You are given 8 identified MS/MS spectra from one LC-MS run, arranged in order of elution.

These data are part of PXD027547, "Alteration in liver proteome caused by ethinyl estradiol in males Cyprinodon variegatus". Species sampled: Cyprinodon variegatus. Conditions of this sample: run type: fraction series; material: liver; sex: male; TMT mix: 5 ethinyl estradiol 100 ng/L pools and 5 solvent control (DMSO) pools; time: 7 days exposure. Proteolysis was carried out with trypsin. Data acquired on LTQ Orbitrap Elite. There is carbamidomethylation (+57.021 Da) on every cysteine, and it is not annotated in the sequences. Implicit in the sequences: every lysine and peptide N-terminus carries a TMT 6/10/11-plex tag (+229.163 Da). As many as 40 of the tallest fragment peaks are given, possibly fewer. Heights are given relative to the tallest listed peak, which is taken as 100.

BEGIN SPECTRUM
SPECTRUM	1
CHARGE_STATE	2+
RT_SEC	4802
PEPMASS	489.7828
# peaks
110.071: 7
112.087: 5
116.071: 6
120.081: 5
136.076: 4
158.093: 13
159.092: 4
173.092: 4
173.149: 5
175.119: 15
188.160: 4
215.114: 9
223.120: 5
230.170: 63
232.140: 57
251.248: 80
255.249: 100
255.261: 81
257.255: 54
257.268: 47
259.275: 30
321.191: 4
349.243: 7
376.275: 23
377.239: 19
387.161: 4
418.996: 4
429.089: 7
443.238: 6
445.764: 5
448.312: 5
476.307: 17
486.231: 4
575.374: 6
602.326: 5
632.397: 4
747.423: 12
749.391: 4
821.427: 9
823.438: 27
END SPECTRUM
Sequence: FVVGDGR (confidence 99%)
Molecular formula: C41[13C]4H72N11[15N]O12
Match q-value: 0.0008
Precursor neutral mass: 977.551 Da
Order taken from the database: none
Fragment assignments:
* 175.119 = y1
* 232.140 = y2
* 602.326 = y6
* 377.239 = b1
* 476.307 = b2
* 575.374 = b3
* 632.397 = b4
* 747.423 = b5
* 158.093 = y1-NH3
* 215.114 = y2-NH3
* 387.161 = y4-NH3
* 486.231 = y5-NH3
* 349.243 = a1
* 448.312 = a2
* 112.087 = imm R-NH3
* 120.081 = imm F
* 230.170 = intact tag

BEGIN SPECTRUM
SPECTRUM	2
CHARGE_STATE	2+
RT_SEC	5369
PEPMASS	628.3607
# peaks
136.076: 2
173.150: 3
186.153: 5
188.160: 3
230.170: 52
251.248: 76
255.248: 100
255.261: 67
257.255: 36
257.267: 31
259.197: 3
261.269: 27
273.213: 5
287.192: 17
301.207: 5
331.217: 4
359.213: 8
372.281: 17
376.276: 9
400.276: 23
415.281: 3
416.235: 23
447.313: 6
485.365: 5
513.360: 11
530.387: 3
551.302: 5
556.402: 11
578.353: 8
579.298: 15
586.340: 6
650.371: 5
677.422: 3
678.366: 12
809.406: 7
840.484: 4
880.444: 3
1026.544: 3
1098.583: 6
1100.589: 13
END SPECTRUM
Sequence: ADYVMAK (confidence 99%)
Molecular formula: C51[13C]8H96N10[15N]2O15S
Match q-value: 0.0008
Precursor neutral mass: 1254.707 Da
Order taken from the database: none
Fragment assignments:
* 376.276 = y1
* 447.313 = y2
* 578.353 = y3
* 677.422 = y4
* 840.484 = y5
* 301.207 = b1
* 416.235 = b2
* 579.298 = b3
* 678.366 = b4
* 809.406 = b5
* 880.444 = b6
* 273.213 = a1
* 551.302 = a3
* 650.371 = a4
* 136.076 = imm Y
* 230.170 = intact tag

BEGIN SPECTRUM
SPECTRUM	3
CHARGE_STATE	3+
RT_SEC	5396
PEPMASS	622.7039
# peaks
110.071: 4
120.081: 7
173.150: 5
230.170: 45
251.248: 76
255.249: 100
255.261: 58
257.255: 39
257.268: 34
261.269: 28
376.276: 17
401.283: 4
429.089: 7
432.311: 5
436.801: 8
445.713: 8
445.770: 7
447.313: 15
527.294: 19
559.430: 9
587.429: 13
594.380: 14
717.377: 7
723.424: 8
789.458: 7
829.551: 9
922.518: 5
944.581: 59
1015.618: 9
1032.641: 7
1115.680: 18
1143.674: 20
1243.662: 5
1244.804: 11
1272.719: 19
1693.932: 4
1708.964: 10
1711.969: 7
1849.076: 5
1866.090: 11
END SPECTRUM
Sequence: KLEDAQEFAK (confidence 99%)
Molecular formula: C76[13C]12H143N16[15N]3O24
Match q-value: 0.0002
Precursor neutral mass: 1865.090 Da
Order taken from the database: L2-E3
Fragment assignments:
* 376.276 = y1
* 447.313 = y2
* 594.380 = y3
* 723.424 = y4
* 922.518 = y6
* 587.429 = b1
* 829.551 = b3
* 944.581 = b4
* 1015.618 = b5
* 1143.674 = b6
* 1272.719 = b7
* 559.430 = a1
* 1115.680 = a6
* 1866.090 = parent
* 120.081 = imm F
* 230.170 = intact tag

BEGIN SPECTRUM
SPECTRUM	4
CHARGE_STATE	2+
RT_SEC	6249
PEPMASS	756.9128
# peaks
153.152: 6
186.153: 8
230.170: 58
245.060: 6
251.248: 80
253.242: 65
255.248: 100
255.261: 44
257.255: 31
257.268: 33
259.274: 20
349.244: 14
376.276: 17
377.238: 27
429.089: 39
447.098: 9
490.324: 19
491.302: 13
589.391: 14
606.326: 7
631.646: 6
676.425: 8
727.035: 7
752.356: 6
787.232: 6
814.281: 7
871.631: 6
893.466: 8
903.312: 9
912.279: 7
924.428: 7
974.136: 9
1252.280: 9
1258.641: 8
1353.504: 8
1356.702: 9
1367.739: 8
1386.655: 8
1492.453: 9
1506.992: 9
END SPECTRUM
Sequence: FIVSCADDK (confidence 99%)
Molecular formula: C61[13C]8H111N13[15N]2O20S
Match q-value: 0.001
Precursor neutral mass: 1511.811 Da
Order taken from the database: C5-A6
Fragment assignments:
* 376.276 = y1
* 491.302 = y2
* 606.326 = y3
* 924.428 = y6
* 377.238 = b1
* 490.324 = b2
* 589.391 = b3
* 676.425 = b4
* 349.244 = a1
* 230.170 = intact tag

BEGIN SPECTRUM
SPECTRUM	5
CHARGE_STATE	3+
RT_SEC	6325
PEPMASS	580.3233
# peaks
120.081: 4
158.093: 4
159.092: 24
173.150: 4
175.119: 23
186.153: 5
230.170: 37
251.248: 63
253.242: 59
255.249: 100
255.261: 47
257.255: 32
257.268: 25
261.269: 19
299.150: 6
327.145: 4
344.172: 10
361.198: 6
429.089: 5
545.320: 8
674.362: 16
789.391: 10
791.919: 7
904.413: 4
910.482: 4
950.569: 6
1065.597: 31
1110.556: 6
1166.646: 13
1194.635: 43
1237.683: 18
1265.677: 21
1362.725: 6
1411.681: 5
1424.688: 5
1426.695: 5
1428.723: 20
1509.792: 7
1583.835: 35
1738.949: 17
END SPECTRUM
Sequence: FTKDDEAIWR (confidence 99%)
Molecular formula: C74[13C]8H125N17[15N]2O22
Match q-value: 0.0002
Precursor neutral mass: 1737.948 Da
Order taken from the database: T2-K3
Fragment assignments:
* 175.119 = y1
* 361.198 = y2
* 545.320 = y4
* 674.362 = y5
* 789.391 = y6
* 904.413 = y7
* 1362.725 = y9
* 950.569 = b4
* 1065.597 = b5
* 1194.635 = b6
* 1265.677 = b7
* 158.093 = y1-NH3
* 344.172 = y2-NH3
* 1166.646 = a6
* 1237.683 = a7
* 1738.949 = parent
* 120.081 = imm F
* 159.092 = imm W
* 230.170 = intact tag

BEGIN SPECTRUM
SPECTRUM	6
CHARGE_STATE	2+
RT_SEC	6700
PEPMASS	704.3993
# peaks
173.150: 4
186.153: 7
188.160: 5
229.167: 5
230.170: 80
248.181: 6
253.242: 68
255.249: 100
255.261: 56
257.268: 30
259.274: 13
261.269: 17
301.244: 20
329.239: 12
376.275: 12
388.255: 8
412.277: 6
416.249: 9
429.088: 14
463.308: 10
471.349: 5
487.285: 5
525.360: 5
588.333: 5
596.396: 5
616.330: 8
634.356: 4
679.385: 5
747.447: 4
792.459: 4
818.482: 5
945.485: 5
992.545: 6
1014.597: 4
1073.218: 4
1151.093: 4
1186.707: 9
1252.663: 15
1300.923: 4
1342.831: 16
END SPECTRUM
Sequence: WAELTDSK (confidence 90%)
Molecular formula: C58[13C]8H104N12[15N]2O19
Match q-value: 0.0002
Precursor neutral mass: 1406.784 Da
Order taken from the database: T5-D6
Fragment assignments:
* 376.275 = y1
* 463.308 = y2
* 679.385 = y4
* 792.459 = y5
* 992.545 = y7
* 416.249 = b1
* 487.285 = b2
* 616.330 = b3
* 945.485 = b6
* 388.255 = a1
* 588.333 = a3
* 230.170 = intact tag

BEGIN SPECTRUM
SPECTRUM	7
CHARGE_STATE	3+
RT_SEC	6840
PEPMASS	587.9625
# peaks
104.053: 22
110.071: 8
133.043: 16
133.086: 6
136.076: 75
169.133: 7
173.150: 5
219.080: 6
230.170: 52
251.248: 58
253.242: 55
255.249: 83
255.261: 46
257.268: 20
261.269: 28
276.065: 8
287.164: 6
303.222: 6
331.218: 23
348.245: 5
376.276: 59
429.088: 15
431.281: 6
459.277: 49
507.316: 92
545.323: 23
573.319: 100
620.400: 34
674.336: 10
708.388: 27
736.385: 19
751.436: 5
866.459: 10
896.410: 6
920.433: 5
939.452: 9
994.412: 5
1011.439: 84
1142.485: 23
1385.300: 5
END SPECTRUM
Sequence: TQNYCDMLMK (confidence 99%)
Molecular formula: C69[13C]8H126N16[15N]2O22S3
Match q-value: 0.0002
Precursor neutral mass: 1760.866 Da
Order taken from the database: none
Fragment assignments:
* 376.276 = y1
* 507.316 = y2
* 620.400 = y3
* 751.436 = y4
* 866.459 = y5
* 331.218 = b1
* 459.277 = b2
* 573.319 = b3
* 736.385 = b4
* 896.410 = b5
* 1011.439 = b6
* 1142.485 = b7
* 994.412 = b6-NH3
* 303.222 = a1
* 431.281 = a2
* 545.323 = a3
* 708.388 = a4
* 276.065 = int. CD
* 104.053 = imm M
* 133.043 = imm C(cam)
* 136.076 = imm Y
* 230.170 = intact tag

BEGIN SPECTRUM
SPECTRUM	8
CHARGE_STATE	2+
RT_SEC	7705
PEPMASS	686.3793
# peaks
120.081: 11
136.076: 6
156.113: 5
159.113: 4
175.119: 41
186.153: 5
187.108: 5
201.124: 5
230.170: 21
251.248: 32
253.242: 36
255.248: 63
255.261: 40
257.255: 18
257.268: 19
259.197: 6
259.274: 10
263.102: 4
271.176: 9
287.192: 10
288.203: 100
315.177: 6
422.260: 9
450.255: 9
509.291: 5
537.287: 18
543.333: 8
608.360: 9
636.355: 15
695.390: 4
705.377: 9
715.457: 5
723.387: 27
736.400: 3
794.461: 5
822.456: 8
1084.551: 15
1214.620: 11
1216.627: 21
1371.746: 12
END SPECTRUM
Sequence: GYSVSVFDIR (confidence 99%)
Molecular formula: C60[13C]4H99N14[15N]O18
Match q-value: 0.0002
Precursor neutral mass: 1370.744 Da
Order taken from the database: F7-D8
Fragment assignments:
* 175.119 = y1
* 288.203 = y2
* 736.400 = y6
* 287.192 = b1
* 450.255 = b2
* 537.287 = b3
* 636.355 = b4
* 723.387 = b5
* 822.456 = b6
* 1084.551 = b8
* 271.176 = y2-NH3
* 705.377 = b5-H2O
* 259.197 = a1
* 422.260 = a2
* 509.291 = a3
* 608.360 = a4
* 695.390 = a5
* 794.461 = a6
* 1371.746 = parent
* 159.113 = int. SV-CO
* 187.108 = int. SV
* 263.102 = int. FD
* 120.081 = imm F
* 136.076 = imm Y
* 230.170 = intact tag